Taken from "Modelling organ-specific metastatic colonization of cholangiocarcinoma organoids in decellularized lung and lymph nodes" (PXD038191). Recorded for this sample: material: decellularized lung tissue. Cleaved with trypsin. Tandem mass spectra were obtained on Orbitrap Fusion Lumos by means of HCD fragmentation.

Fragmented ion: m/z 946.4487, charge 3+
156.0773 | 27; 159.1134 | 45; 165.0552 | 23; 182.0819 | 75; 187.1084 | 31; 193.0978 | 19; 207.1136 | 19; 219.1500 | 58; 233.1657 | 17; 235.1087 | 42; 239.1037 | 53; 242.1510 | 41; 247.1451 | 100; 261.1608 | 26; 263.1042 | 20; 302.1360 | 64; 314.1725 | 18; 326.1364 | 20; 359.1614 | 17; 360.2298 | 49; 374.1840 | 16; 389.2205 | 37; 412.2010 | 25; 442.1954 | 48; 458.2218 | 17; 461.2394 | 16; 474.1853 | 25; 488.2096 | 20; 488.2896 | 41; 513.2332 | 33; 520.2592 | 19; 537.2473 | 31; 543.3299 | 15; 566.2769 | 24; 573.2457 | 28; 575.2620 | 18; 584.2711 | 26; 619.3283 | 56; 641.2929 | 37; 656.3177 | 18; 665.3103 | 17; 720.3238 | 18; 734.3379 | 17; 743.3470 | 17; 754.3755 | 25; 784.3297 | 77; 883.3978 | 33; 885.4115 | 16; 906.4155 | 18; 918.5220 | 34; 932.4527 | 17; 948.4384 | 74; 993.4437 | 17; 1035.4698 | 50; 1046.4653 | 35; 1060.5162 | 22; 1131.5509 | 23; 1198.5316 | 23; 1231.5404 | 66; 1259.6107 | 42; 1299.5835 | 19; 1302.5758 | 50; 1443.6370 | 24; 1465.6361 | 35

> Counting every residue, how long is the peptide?
26 residues in total.

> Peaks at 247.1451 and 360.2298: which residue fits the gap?
The peaks are 113.0847 apart, matching leucine or isoleucine (L/I) with residue mass 113.0841.

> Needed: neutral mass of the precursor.
It comes to 2836.324 Da, via (m/z − 1.00728) × 3.

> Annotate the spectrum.
182.08,y(1) +Y
239.10,y(2) +G
326.14,y(3) +S
784.33,y(7)
883.40,y(8) +V
1046.47,y(9) +Y
1231.54,y(11) +GQ
1302.58,y(12) +A
1465.64,y(13) +Y
247.15,b(2) +VF
360.23,b(3) +L
488.29,b(4) +Q
619.33,b(5) +M
932.45,b(8) +PSE
1060.52,b(9) +Q
1131.55,b(10) +A
1259.61,b(12) +AG
219.15,a(2)
207.11,internal YA-CO
233.17,internal FL-CO
235.11,internal YA
242.15,internal LQ
261.16,internal FL
389.22,internal FLQ
442.20,internal PSEQ
513.23,internal PSEQA
520.26,internal FLQM
584.27,internal PSEQAA

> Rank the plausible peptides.
- VFLQMPSEQAAGLYAGQYVHSSFSGY: firm

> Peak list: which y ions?
y1, y2, y3, y7, y8, y9, y11, y12 and y13.

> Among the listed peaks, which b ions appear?
b2, b3, b4, b5, b8, b9, b10 and b12.